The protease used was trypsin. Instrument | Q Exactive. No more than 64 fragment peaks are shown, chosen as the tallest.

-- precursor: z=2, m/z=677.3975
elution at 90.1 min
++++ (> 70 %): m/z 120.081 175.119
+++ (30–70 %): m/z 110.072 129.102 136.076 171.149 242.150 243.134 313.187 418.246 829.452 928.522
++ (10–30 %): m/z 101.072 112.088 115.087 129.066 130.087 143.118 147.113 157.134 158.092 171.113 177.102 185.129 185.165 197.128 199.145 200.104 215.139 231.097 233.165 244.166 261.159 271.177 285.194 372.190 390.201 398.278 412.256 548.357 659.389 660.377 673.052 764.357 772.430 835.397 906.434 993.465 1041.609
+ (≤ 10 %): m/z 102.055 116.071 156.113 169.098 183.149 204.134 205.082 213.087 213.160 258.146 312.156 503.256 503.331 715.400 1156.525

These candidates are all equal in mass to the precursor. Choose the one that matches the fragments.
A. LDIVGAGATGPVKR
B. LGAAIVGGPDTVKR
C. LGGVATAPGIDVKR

Final answer: B, LGAAIVGGPDTVKR. b and y ions matched: 1 for A, 9 for B and 2 for C.

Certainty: confident
Fragment matches: [(175.119, "y1"), (503.331, "y4"), (772.430, "y7"), (829.452, "y8"), (928.522, "y9"), (1041.609, "y10"), (171.113, "b2"), (242.150, "b3"), (313.187, "b4"), (158.092, "y1-NH3"), (143.118, "a2"), (285.194, "a4"), (200.104, "internal GAA"), (112.088, "Imm-R-NH3")]